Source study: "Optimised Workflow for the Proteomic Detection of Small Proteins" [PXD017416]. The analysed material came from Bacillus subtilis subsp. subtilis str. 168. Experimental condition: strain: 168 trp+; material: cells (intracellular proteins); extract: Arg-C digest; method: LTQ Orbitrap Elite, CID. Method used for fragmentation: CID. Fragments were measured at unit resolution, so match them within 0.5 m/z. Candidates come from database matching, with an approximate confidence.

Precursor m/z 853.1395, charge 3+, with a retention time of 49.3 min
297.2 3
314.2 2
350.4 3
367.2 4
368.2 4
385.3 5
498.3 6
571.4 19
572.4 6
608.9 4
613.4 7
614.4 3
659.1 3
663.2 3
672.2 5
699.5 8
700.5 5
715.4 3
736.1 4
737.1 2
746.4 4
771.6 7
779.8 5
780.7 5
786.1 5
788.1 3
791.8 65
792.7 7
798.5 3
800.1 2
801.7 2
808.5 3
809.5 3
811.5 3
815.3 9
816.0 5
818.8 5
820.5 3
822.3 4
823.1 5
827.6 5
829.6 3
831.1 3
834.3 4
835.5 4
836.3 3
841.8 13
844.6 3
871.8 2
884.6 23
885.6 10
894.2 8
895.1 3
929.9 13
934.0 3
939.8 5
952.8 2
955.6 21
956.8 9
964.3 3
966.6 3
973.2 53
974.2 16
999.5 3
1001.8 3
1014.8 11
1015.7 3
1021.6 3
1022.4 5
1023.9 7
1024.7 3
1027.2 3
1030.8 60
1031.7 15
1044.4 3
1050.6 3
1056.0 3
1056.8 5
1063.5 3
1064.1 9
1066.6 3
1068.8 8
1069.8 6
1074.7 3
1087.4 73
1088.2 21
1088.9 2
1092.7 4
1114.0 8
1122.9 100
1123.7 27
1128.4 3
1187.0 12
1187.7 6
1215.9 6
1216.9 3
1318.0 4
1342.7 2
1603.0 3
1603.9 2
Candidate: NAKAIDSAVEELTFIAGQKPVVTR 0.99
Modifications: none
Formula: C113H189N31O36
Precursor mass error: +2.2 ppm
Matched intensity: 64%
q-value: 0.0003
Neutral mass: 2556.397 Da
Peptide ends: one end was not made by the enzyme
Fragment assignments: 297.2 -> b3-NH3, 314.2 -> b3, 385.3 -> b4, 498.3 -> b5, 571.4 -> y5, 572.4 -> y5 iso1, 613.4 -> b6, 614.4 -> b6 iso1, 659.1 -> y12++, 699.5 -> y6, 715.4 -> y13++, 791.8 -> y22+++, 815.3 -> y23+++, 827.6 -> y7, 844.6 -> y15++, 884.6 -> y8, 885.6 -> y8 iso1, 894.2 -> y16++, 929.9 -> y17++ or b18++, 955.6 -> y9, 956.8 -> y9 iso1, 973.2 -> y18++, 999.5 -> b10, 1030.8 -> y19++, 1068.8 -> y10, 1069.8 -> y10 iso1, 1087.4 -> y20++, 1114.0 -> y21-H2O++, 1122.9 -> y21++, 1187.0 -> y22++, 1215.9 -> y11, 1216.9 -> y11 iso1, 1342.7 -> b13, 1603.0 -> b15, 1603.9 -> b15 iso1